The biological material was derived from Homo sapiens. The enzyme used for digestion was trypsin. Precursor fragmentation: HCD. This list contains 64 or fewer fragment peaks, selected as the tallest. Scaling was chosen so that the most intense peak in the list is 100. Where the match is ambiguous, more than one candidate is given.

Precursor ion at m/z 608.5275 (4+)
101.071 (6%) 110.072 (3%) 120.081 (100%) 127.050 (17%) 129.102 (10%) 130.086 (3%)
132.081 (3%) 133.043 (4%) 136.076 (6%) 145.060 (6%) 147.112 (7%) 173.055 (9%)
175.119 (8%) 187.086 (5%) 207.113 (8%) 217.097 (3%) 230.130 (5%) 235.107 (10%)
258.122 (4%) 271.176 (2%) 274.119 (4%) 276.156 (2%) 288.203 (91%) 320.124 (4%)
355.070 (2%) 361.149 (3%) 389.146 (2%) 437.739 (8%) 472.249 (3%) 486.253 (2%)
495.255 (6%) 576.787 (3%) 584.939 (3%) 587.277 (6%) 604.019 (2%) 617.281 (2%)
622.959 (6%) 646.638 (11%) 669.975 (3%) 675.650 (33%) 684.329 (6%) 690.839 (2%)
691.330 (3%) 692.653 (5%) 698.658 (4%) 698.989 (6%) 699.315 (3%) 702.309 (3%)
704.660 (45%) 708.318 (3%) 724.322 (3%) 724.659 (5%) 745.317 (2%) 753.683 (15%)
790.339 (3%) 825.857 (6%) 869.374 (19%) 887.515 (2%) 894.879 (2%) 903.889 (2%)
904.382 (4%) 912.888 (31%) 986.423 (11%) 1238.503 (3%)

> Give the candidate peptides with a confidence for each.
#1 GDFSSANNRDNTYN[Deamidated]RVSEDLR: high, 98%

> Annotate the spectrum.
- 175.119: y1 +R
- 288.203: y2 +L
- 437.739: y7++
- 495.255: y8++ +N[Deamidated]
- 576.787: y9++ +Y
- 684.329: y11++ +NT
- 622.959: y15+++
- 646.638: y16+++ +A
- 675.650: y17+++ +S
- 704.660: y18+++ +S
- 753.683: y19+++ +F
- 173.055: b2 +GD
- 320.124: b3 +F
- 271.176: y2-NH3
- 486.253: y8-H2O++
- 389.146: b4-H2O
- 145.060: a2
- 604.019: precursor-H2O++++
- 207.113: FS-CO internal
- 217.097: FS-H2O internal
- 235.107: FS internal
- 472.249: RVSE internal
- 120.081: F immonium
- 136.076: Y immonium

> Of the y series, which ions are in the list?
y1, y2, y7, y8, y9, y11, y15, y16, y17, y18 and y19.